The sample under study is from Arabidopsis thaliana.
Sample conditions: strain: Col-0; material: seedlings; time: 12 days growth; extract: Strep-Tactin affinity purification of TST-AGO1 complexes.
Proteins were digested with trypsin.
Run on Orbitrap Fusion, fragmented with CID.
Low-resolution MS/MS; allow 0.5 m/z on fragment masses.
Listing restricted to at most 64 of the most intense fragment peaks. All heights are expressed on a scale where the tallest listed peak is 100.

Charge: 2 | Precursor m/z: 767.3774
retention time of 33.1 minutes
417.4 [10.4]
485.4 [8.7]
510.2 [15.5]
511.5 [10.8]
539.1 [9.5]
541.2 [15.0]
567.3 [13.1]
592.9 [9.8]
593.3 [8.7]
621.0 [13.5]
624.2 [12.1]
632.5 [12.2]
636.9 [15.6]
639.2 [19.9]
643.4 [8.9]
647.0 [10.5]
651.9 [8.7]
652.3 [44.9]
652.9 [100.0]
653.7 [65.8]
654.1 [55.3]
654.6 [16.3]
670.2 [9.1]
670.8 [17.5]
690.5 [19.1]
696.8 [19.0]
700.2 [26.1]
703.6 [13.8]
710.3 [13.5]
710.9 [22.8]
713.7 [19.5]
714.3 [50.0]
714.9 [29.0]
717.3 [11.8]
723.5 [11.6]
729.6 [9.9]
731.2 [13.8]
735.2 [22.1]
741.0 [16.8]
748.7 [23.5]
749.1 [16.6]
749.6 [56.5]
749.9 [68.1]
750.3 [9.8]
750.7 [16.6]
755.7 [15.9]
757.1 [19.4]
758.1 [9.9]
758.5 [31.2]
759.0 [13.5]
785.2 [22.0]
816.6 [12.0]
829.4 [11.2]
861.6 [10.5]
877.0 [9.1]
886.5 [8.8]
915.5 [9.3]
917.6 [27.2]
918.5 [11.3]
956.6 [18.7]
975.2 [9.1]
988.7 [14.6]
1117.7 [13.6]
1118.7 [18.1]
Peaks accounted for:
y12^2 652.3
b7-H2O 700.2
precursor-H2O^2 758.5
y7 816.6
y8 917.6
y9 988.7
y10 1117.7
Candidate peptides: {"TEGEEATAEAEKLR": "firm"}
Modifications: none; Theoretical neutral mass: 1532.7318 Da; Precursor mass error: +5.5 ppm; Order taken from the database: T1-E2, G3-E4, A8-R14